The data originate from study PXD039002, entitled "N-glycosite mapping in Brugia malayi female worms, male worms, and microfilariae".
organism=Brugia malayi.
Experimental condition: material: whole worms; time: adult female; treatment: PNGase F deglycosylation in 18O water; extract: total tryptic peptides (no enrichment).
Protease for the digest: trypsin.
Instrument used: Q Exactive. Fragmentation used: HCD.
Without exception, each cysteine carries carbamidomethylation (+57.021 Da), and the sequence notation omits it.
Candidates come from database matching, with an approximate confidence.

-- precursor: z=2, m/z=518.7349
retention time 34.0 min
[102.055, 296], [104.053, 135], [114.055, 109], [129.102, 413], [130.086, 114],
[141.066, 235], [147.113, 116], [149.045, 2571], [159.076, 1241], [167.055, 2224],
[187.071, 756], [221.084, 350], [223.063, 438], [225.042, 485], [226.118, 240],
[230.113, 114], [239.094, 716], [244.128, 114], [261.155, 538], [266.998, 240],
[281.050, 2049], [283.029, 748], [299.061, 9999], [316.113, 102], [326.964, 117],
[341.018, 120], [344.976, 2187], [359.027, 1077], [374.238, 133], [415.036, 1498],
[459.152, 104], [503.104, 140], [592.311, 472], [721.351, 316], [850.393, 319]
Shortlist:
1. DAEESMINK | 90%
Elemental formula: C41H69N11O18S | Calculated monoisotopic mass: 1035.4543 Da | Mass error: +0.9 ppm | Bond coverage: 6 of 8 | Protein match: Cullin-2 (bma-cul-2, A0A0K0IPN6)
Fragment matches:
[102.055, 296] <E immonium>, [104.053, 135] <M immonium>, [114.055, 109] <?>, [129.102, 413] <y1-H2O>, [130.086, 114] <y1-NH3>,
[141.066, 235] <?>, [147.113, 116] <y1>, [149.045, 2571] <?>, [159.076, 1241] <a2>, [167.055, 2224] <?>,
[187.071, 756] <b2>, [221.084, 350] <?>, [223.063, 438] <?>, [225.042, 485] <?>, [226.118, 240] <?>,
[230.113, 114] <?>, [239.094, 716] <?>, [244.128, 114] <y2-NH3>, [261.155, 538] <y2>, [266.998, 240] <?>,
[281.050, 2049] <?>, [283.029, 748] <?>, [299.061, 9999] <?>, [316.113, 102] <b3>, [326.964, 117] <?>,
[341.018, 120] <?>, [344.976, 2187] <?>, [359.027, 1077] <?>, [374.238, 133] <y3>, [415.036, 1498] <?>,
[459.152, 104] <?>, [503.104, 140] <?>, [592.311, 472] <y5>, [721.351, 316] <y6>, [850.393, 319] <y7>